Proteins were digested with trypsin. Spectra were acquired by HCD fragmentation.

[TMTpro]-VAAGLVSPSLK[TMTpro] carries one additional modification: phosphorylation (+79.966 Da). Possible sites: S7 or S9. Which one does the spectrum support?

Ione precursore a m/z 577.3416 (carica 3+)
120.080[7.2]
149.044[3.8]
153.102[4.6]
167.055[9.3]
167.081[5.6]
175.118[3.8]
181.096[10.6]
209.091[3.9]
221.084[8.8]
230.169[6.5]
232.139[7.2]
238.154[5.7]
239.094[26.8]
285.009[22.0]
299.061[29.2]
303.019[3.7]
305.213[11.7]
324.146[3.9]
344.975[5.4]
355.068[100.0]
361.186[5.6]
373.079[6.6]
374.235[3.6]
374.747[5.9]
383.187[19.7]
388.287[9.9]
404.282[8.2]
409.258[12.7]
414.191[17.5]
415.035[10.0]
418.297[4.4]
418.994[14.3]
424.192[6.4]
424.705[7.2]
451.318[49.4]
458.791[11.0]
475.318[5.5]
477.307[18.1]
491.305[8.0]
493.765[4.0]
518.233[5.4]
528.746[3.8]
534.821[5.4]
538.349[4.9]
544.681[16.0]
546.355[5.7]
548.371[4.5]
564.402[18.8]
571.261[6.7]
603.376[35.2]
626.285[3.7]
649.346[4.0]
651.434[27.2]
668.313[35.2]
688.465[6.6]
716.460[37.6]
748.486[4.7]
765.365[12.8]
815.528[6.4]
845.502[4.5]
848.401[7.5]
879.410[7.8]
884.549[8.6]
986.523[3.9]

The signal assigned to y(4)^2 at 374.747, y(3) at 651.434 and y(4) at 748.486 is compatible with S7 and not with S9. The location is S7: [TMTpro]-VAAGLVS[Phospho]PSLK[TMTpro].

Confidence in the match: firm
Annotation:
* 305.21 = intact tag
* 374.75 = y(4)^2
* 404.28 = b(1)
* 409.26 = y(5)-H3PO4^2
* 451.32 = y(1)
* 458.79 = y(6)-H3PO4^2
* 475.32 = b(2)
* 544.68 = p-H3PO4^3
* 546.36 = b(3)
* 564.40 = y(2)
* 603.38 = b(4)
* 651.43 = y(3)
* 688.47 = a(5)
* 716.46 = b(5)
* 748.49 = y(4)
* 815.53 = b(6)
* 884.55 = b(7)-H3PO4